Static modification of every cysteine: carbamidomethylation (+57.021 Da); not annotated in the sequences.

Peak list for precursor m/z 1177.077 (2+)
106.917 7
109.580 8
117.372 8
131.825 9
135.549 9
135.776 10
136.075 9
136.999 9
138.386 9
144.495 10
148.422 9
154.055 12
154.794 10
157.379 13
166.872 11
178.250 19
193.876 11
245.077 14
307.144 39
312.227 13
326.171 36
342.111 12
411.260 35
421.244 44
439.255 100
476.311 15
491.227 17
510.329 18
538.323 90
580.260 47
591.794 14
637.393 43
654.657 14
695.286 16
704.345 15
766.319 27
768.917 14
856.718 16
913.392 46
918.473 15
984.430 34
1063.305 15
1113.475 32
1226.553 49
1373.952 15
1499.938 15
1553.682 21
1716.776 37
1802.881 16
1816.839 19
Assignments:
439.255 b4
538.323 b5
1226.553 y10
580.260 y4
913.392 y7
421.244 b4-H2O
637.393 b6
307.144 y2
1716.776 y14
326.171 b3
411.260 a4
984.430 y8
1113.475 y9
766.319 y6
510.329 a5
491.227 int VYNN
695.286 y5
312.227 int LVV
136.075 immonium Y
Interpretation: (-17.03)-QITLVVYNNVLEAFADCICK, probability 0.99
Theoretical neutral mass: 2352.1494 Da
Matched intensity: 65%
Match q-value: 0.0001

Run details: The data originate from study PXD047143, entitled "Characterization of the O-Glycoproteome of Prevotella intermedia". The sample was taken from Prevotella intermedia ATCC 25611 = DSM 20706. Recorded for this sample: strain: ATCC 25611. Digestion of the proteins employed trypsin. Spectrometer: Orbitrap Fusion Lumos.